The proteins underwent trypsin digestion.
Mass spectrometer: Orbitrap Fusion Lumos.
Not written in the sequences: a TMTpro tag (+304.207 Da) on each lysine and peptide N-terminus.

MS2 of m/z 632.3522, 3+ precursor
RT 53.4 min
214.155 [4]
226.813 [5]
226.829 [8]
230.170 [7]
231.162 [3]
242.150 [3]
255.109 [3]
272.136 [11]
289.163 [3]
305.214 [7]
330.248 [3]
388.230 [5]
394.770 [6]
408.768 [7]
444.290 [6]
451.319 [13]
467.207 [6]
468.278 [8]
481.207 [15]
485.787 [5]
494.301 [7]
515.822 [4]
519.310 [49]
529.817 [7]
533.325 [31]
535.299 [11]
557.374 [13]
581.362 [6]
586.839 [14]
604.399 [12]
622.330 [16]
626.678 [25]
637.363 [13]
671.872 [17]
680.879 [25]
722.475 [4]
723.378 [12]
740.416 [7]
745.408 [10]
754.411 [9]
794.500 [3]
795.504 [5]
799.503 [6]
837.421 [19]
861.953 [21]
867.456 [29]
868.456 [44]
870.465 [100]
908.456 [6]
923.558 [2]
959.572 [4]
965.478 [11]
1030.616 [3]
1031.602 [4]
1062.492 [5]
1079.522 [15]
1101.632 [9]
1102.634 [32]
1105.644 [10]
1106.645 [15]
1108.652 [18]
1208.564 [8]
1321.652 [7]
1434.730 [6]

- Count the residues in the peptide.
  It contains 14 residues.

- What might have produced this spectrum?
  RLLENGANTSFVNR (secure, 99%)

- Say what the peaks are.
  231.162 b1^2+ | 272.136 y2-NH3 | 289.163 y2 | 305.214 whole tag | 388.230 y3 | 408.768 b4^2+ | 485.787 b6-NH3^2+ | 494.301 b6^2+ | 529.817 b7^2+ | 535.299 y4 | 557.374 b2-NH3 | 586.839 b8^2+ | 622.330 y5 | 626.678 prec-NH3^3+ | 637.363 b9^2+ | 671.872 b10-H2O^2+ | 680.879 b10^2+ | 723.378 y6 | 745.408 b11-H2O^2+ | 754.411 b11^2+ | 799.503 b4-NH3 | 837.421 y7 | 908.456 y8 | 965.478 y9 | 1062.492 y10-NH3 | 1079.522 y10 | 1208.564 y11 | 1321.652 y12 | 1434.730 y13

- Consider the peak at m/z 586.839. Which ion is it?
  Identity of m/z 586.839: b8^2+ - the first 8 residues (RLLENGAN), charge 2+.

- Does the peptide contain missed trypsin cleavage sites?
  Cleavage was missed after R1, for a total of 1.

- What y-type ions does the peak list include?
  y2, y3, y4, y5, y6, y7, y8, y9, y10, y11, y12 and y13.